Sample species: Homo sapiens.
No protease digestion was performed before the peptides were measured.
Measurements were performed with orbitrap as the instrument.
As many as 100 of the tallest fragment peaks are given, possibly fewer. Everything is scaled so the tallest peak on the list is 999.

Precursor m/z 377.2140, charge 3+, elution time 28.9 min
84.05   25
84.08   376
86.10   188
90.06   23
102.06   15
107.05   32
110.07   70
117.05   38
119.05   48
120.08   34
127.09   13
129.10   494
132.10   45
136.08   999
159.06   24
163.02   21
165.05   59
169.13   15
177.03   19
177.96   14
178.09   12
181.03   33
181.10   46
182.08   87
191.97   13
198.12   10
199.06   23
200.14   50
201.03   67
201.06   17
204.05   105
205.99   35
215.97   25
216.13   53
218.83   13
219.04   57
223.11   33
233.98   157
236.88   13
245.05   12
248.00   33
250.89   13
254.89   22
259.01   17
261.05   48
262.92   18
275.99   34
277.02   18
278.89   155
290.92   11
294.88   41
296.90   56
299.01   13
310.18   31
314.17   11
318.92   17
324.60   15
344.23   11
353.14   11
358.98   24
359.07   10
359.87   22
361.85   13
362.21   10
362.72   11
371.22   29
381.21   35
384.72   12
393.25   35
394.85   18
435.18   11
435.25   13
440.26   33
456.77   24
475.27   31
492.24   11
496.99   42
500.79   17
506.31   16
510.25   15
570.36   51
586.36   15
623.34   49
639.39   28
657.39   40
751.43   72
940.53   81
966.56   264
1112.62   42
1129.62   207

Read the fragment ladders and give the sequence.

The 3+ precursor ion, m/z 377.2140, has neutral mass 1128.620 Da.

Here is the y series, read from the C-terminus and starting from water plus a proton (19.018):
y1 182.08: +163.06 = Y
y2 310.18: +128.10 = K
y3 381.21: +71.03 = A
y4 510.25: +129.04 = E
y5 623.34: +113.09 = L/I
y6 751.43: +128.09 = K
y8 966.56: +215.13 = a gap, perhaps K + S
Remaining mass between the last y ion and MH+: 163.07 = Y

Result: Y<215.13>KLEAKY, incomplete where a mass is shown. Mass does not tell L from I, so L stands for either.

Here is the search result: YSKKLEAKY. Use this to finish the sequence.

SK accounts for the 215.13 gap (calc. 215.127).
The peptide's calculated mass is 1128.618 Da.

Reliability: confident, 99%
Fragment annotation: y1 +Y 182.08; y2 +K 310.18; y3 +A 381.21; y4 +E 510.25; y5 +L 623.34; y6 +K 751.43; y7++ +K 440.26; y8 +S 966.56; y4-H2O 492.24; y8-NH3++ 475.27; a2 223.11; precursor 1129.62; internal LEA 314.17; internal SKK 344.23; immonium E-H2O 84.05; immonium K-NH3 84.08; immonium L/I 86.10; immonium E 102.06; immonium Y 136.08